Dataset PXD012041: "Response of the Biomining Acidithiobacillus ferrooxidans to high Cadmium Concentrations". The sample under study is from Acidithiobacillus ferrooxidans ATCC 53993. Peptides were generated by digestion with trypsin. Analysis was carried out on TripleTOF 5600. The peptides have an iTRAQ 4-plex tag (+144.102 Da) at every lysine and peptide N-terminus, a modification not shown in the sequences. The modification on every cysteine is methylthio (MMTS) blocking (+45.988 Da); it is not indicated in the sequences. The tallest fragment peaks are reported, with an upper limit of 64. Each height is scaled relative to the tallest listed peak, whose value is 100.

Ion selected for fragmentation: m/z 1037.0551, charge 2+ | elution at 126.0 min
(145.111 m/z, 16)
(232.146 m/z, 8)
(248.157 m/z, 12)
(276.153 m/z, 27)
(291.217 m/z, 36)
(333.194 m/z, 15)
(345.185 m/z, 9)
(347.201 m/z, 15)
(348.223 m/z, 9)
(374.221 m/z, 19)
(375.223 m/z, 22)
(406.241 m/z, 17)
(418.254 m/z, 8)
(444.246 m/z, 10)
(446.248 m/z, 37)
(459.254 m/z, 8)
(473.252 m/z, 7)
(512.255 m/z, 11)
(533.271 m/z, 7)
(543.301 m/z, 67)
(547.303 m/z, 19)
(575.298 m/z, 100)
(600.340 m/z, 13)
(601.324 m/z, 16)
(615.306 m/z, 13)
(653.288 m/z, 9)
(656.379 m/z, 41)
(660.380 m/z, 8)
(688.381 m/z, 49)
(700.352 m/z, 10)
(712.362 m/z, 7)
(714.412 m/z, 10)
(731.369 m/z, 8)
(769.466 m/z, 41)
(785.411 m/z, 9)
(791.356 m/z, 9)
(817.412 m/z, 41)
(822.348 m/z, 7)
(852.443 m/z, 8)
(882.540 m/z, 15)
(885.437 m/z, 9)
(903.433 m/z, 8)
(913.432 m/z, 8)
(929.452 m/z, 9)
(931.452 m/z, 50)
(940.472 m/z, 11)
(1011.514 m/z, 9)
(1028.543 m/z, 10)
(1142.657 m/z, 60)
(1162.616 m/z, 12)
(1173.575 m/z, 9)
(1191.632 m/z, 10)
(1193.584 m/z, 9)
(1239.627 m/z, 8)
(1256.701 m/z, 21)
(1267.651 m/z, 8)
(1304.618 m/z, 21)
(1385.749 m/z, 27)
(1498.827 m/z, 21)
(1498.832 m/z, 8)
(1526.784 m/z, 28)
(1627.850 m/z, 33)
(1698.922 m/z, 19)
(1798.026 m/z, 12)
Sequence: MVAELENPYILLHDK
Reliability: near certain
Chemical formula: C89[13C]6H153N21[15N]2O26S
Calculated monoisotopic mass: 2072.1220 Da
Intensity explained: 64%
Cleavages seen: 13 of 14
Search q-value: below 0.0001
Protein: Chaperonin GroEL (groEL, B5EN19)
Protein positions: 211-225
Taxon: Acidithiobacillus ferrooxidans
Fragment annotation:
mz,ion
291.22,y1
406.24,y2
543.30,y3
656.38,y4
769.47,y5
882.54,y6
1142.66,y8
1256.70,y9
1385.75,y10
1498.83,y11
1627.85,y12
1698.92,y13
276.15,b1
375.22,b2
446.25,b3
575.30,b4
688.38,b5
817.41,b6
931.45,b7
1173.58,b9-H2O
248.16,a1
418.25,a3
547.30,a4
660.38,a5
1028.54,parent-NH3^2+